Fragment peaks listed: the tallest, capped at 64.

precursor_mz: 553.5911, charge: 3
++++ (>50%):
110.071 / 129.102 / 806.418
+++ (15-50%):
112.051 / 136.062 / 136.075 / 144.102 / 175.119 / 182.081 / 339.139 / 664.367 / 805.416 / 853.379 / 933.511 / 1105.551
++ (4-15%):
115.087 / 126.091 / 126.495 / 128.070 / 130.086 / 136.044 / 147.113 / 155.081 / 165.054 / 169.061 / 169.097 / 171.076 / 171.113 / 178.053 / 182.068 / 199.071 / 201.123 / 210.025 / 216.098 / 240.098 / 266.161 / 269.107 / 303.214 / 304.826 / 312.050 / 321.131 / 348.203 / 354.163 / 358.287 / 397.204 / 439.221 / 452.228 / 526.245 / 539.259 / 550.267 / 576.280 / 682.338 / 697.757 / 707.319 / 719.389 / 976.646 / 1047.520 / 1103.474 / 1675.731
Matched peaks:
182.081 y1
439.221 y3
576.280 y4
707.319 y5
354.163 y5^2
339.139 b3
452.228 b4
539.259 b5
853.379 b8
1103.474 y9-NH3
321.131 b3-H2O
397.204 int MHK
526.245 int MHKE
110.071 H immonium
136.075 Y immonium
First choice: SNHISQEGVMHKEY (almost certain)
Modified residues: none; Molecular formula: C70H107N21O24S; Precursor mass error: -0.2 ppm; Protein: Ubiquitin carboxyl-terminal hydrolase 16 (USP16, Q9Y5T5); Observed mass: 1657.751 Da; Peptide ends: one end was not made by the enzyme

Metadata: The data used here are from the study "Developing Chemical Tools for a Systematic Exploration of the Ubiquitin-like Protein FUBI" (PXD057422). Species sampled: Homo sapiens. Sample conditions: strain: HEK293T; material: cell lysate pulldown; extract: neutravidin affinity pulldown. Proteolysis: trypsin. Spectrometer: Orbitrap Exploris 480. The software merged each recognised isotope cluster into one peak at charge 1.